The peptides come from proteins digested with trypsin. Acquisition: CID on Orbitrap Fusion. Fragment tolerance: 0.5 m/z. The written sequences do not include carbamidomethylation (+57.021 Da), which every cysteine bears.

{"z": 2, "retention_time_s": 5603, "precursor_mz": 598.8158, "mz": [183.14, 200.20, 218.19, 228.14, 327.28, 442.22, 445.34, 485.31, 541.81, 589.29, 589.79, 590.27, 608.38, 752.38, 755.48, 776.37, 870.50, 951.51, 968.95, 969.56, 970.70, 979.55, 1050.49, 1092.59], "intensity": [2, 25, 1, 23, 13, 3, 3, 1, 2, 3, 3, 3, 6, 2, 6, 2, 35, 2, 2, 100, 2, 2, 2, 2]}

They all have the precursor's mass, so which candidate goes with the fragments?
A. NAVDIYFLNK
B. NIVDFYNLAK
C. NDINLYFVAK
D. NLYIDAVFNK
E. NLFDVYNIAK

Answer B: NIVDFYNLAK. b and y ions matched to peaks: 2 for A, 15 for B, 4 for C, 5 for D and 11 for E.

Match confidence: 99%
Peak identities:
m/z 200.20: a2 or y2-H2O
m/z 218.19: y2
m/z 228.14: b2
m/z 327.28: b3
m/z 442.22: b4
m/z 445.34: y4
m/z 589.29: b5
m/z 589.79: p-H2O^2
m/z 608.38: y5
m/z 752.38: b6
m/z 755.48: y6
m/z 870.50: y7
m/z 969.56: y8
m/z 970.70: y8 13C
m/z 979.55: b8
m/z 1050.49: b9